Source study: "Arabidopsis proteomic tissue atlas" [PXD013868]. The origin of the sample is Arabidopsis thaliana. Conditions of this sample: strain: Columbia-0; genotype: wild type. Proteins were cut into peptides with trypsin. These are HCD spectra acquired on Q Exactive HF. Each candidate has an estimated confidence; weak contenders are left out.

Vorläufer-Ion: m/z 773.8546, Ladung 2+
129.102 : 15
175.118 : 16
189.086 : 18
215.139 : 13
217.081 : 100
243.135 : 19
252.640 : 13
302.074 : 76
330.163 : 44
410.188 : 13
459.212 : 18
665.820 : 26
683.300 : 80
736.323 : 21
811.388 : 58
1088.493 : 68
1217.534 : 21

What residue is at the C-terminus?
Arginine [R].

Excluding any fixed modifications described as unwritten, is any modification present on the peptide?
No, there is none to report.

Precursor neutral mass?
Neutral mass = 2 × (m/z − 1.00728) = 1545.695 Da.

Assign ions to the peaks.
y1 +R 175.12, y5 683.30, y6 +K 811.39, y8 +NY 1088.49, y9 +E 1217.53, y10++ +L 665.82, b2 +SE 217.08, b3 +L 330.16, b4 +E 459.21, b6 +NY 736.32, a2 189.09, EL-CO internal 215.14, EL internal 243.14

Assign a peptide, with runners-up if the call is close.
SELENYKSEYER, probability 0.99

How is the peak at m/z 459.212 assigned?
m/z 459.212 is due to b4, that is, the first 4 residues (SELE), charge 1+.

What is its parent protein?
Protein MICRORCHIDIA 6 (MORC6, Q56Y74), residues 631 to 642; number of other genes with the same peptide: 1.